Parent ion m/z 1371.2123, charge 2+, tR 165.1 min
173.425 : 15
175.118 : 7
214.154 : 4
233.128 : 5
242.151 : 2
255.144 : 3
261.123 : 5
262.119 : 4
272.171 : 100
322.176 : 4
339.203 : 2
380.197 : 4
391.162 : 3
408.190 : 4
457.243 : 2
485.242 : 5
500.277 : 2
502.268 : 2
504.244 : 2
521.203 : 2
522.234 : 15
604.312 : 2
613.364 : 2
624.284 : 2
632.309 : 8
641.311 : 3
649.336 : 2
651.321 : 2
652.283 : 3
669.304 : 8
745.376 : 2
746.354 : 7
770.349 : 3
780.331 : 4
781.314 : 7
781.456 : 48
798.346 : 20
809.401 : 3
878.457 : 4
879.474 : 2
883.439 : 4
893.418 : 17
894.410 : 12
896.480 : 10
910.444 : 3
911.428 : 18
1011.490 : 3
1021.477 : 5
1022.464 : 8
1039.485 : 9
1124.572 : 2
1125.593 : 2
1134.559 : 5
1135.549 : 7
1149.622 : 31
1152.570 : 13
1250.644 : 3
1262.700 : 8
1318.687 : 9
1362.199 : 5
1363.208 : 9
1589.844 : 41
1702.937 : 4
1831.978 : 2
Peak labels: y1 +R at 175.118; y2 +P at 272.171; y4 +LD at 500.277; y5 +I at 613.364; y7 +PA at 781.456; y8 +D at 896.480; y11 +PGV at 1149.622; y12 +L at 1262.700; y15 +PTE at 1589.844; y16 +I at 1702.937; y17 +E at 1831.978; y22++ at 1250.644; b2 +QL at 242.151; b3 +P at 339.203; b4 +Y at 502.268; b5 +F at 649.336; b7 +NF at 910.444; b8 +E at 1039.485; b9 +I at 1152.570; y2-NH3 at 255.144; b3-NH3 at 322.176; b4-NH3 at 485.242; b5-NH3 at 632.309; b6-H2O at 745.376; b6-NH3 at 746.354; b7-NH3 at 893.418; b8-H2O at 1021.477; b8-NH3 at 1022.464; b9-H2O at 1134.559; b9-NH3 at 1135.549; a2 at 214.154; a8 at 1011.490; a9 at 1124.572; precursor-H2O++ at 1362.199; int(PY-CO) at 233.128; int(PY) at 261.123; int(FN) at 262.119; int(NFE) at 391.162; int(PYF) at 408.190; int(NFEI) at 504.244; int(PYFN) at 522.234; int(PYFNF) at 669.304; int(PYFNFE) at 798.346
ID: QLPYFNFEIPTELPGVDPAILDPR
Match confidence: 99%
Modifications: none
Elemental formula: C129H193N29O37
Theoretical neutral mass: 2740.4112 Da
Precursor error: -0.4 ppm
Bonds covered: 15 of 23
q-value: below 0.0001

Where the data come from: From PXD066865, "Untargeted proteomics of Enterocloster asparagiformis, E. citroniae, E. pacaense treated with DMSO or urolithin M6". Experimental condition: material: cell lysate; treatment: vehicle (DMSO); time: 4 h. Proteins were cut into peptides with trypsin. Spectra from Orbitrap Fusion.